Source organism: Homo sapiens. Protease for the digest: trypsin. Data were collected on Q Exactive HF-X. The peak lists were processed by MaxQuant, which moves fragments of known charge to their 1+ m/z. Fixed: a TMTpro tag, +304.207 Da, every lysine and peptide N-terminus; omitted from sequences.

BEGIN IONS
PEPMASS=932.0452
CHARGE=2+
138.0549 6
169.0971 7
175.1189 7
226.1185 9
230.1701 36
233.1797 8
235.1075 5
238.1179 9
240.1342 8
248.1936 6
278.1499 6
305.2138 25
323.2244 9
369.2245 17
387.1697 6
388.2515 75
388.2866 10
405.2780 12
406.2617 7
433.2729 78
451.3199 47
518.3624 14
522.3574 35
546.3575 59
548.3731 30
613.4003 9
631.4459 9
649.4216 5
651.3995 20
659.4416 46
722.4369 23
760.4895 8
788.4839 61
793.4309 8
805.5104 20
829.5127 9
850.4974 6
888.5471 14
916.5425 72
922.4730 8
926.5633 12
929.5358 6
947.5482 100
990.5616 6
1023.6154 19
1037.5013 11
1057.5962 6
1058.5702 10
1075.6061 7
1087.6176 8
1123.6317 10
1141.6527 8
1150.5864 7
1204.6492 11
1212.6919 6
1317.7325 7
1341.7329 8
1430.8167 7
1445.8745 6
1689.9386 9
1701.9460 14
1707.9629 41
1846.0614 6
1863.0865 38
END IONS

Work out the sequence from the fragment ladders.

For the precursor at m/z 932.0452 in charge state 2+, the neutral mass is 1862.076 Da.

y series read C-terminus first; origin at water plus a proton (19.018):
y1 451.3199: +432.3021 = K(+304.21)
y2 522.3574: +71.0375 = A
y3 651.3995: +129.0421 = E
y4 722.4369: +71.0374 = A
y5 850.4974: +128.0605 = Q
y6 947.5482: +97.0508 = P
y7 1075.6061: +128.0579 = Q
y8 1204.6492: +129.0431 = E
y9 1317.7325: +113.0833 = L/I
y10 1430.8167: +113.0842 = L/I
MH+ minus the last y ion: 432.27 = Q with the terminal +304.21

b series, N-terminal end first, starting from the mass of a proton (1.007):
b1 433.2729: +432.2656 = Q with the terminal +304.21
b2 546.3575: +113.0846 = L/I
b3 659.4416: +113.0841 = L/I
b4 788.4839: +129.0423 = E
b5 916.5425: +128.0586 = Q
b7 1141.6527: +225.1102 = a gap that fits P + Q (order open)
b8 1212.6919: +71.0392 = A
b9 1341.7329: +129.0410 = E
Beyond the last b ion, up to the whole peptide (MH+, less water): 503.34 = a gap that fits A + K(+304.21) (order open)

QLLEQPQAEAK is the matched peptide, and its calculated mass is 1862.076 Da. Telling L from I takes more than these masses.

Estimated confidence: very high
Interpreted peaks:
- int QP, 226.1185
- cleaved tag, 305.2138
- a1, 405.2780
- b1, 433.2729
- y1, 451.3199
- a2, 518.3624
- y2, 522.3574
- b2, 546.3575
- a3, 631.4459
- y3, 651.3995
- b3, 659.4416
- y4, 722.4369
- a4, 760.4895
- b4, 788.4839
- y5, 850.4974
- a5, 888.5471
- b5, 916.5425
- y6-H2O, 929.5358
- y6, 947.5482
- y7-H2O, 1057.5962
- y7, 1075.6061
- b7, 1141.6527
- y8, 1204.6492
- b8, 1212.6919
- y9, 1317.7325
- b9, 1341.7329
- y10, 1430.8167
- parent, 1863.0865